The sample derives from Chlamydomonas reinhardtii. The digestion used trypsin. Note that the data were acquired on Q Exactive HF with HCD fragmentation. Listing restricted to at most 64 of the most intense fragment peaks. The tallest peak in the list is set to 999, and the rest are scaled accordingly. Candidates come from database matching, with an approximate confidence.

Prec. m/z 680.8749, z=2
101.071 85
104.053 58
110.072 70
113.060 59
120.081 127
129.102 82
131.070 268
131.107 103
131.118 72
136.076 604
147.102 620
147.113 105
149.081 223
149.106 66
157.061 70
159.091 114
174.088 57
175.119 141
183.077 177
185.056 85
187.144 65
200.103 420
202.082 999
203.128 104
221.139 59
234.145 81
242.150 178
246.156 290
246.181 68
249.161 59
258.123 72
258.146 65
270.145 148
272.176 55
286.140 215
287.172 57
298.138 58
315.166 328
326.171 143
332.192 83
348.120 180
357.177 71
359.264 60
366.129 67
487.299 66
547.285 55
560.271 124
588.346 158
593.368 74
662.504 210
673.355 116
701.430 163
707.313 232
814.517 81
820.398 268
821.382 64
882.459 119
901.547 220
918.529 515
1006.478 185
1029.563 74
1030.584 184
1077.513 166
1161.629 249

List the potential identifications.
  SNLQPLDSFIVK (0.90)

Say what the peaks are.
imm(Q)	101.071
imm(F)	120.081
y_1-H2O	129.102
y_1	147.113
a_2	174.088
b_2-NH3	185.056
b_2	202.082
y_2	246.181
a_3	287.172
b_3-NH3	298.138
b_3	315.166
internal PLD	326.171
y_3	359.264
internal PLDSF	560.271
y_5	593.368
internal PLDSFI	673.355
y_8	918.529
y_9-NH3	1029.563